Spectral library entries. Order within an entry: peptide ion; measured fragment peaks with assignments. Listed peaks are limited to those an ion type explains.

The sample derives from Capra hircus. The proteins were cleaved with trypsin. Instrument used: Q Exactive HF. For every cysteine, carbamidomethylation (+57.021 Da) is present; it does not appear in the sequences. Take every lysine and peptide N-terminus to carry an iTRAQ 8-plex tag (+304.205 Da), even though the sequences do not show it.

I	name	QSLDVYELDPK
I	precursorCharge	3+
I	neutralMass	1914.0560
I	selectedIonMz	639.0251
102.06[185] imm E
136.08[953] imm Y
265.12[90] internal YE-CO
274.69[374] y2²⁺
293.11[158] internal YE
316.15[70] internal SLD
433.27[379] b1
451.31[464] y1
502.29[78] b2-H2O
520.30[146] b2
548.37[889] y2
615.38[44] b3-H2O
633.38[111] b3
663.39[45] y3
748.41[1000] b4
819.49[83] a5
847.48[465] b5
1010.55[117] b6
1139.60[67] b7
$$$$
Est. probability: 99%

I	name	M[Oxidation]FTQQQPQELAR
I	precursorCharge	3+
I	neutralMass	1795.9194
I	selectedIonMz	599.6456
101.07[467] imm Q
175.12[307] y1
226.12[212] internal QP
229.13[80] y2-NH3
230.11[80] internal TQ
246.16[92] y2
305.21[128] cleaved tag
355.16[212] internal PQE
359.24[161] y3
452.24[667] b1
488.28[139] y4
571.32[104] a2
616.34[153] y5
682.35[105] b3-H2O
700.36[109] b3
713.39[1000] y6
824.43[108] y7-NH3
828.42[98] b4
841.45[109] y7
969.51[85] y8
$$$$
Est. probability: 99%

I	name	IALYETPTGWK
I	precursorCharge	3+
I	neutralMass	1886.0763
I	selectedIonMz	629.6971
102.05[183] imm E
136.08[946] imm Y
159.09[296] imm W
171.11[242] internal TP-CO
181.10[76] internal TP-H2O
199.11[130] internal TP
238.12[102] internal PTG-H2O
256.13[61] internal PTG
293.11[103] internal YE
305.21[226] cleaved tag
390.30[111] a1
418.29[671] b1
446.76[87] y5²⁺
451.31[535] y1
461.34[66] a2
489.33[1000] b2
574.42[138] a3
602.41[968] b3
637.39[144] y2
694.42[334] y3
765.48[303] b4
795.46[205] y4
892.52[174] y5
894.52[268] b5
977.55[68] b6-H2O
$$$$
Est. probability: 99%

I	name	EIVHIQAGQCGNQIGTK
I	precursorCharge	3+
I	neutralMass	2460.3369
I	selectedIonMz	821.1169
101.07[107] imm Q
110.07[974] imm H
242.15[54] internal IQ
257.12[52] internal QAG
305.21[71] cleaved tag
332.10[68] internal CGN
392.24[655] b4²⁺
434.25[534] b1
448.78[139] b5²⁺
451.32[190] y1
460.16[56] internal QCGN
512.81[219] b6²⁺
519.34[90] a2
547.34[554] b2
552.36[82] y2
576.84[85] b8²⁺
609.38[433] y3
618.41[90] a3
640.86[83] b9²⁺
646.40[1000] b3
722.47[133] y4
755.47[139] a4
783.46[476] b4
896.55[129] b5
1024.61[93] b6
$$$$
Est. probability: 99%

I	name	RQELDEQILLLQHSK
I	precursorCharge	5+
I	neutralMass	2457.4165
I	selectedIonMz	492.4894
101.07[323] imm Q
102.06[166] imm E
110.07[517] imm H
199.18[198] internal IL-CO
227.18[223] internal IL
305.21[146] cleaved tag
338.21[188] y3²⁺
359.71[262] b3²⁺
393.23[92] y4-H2O²⁺
393.73[113] y4-NH3²⁺
416.25[123] b4²⁺
451.31[634] y1
473.76[1000] b5²⁺
538.28[310] b6²⁺
538.36[190] y2
571.86[90] y7²⁺
602.32[454] b7²⁺
675.41[226] y3
701.39[96] b3-NH3
946.52[120] b5
1075.57[91] b6
$$$$
Est. probability: 99%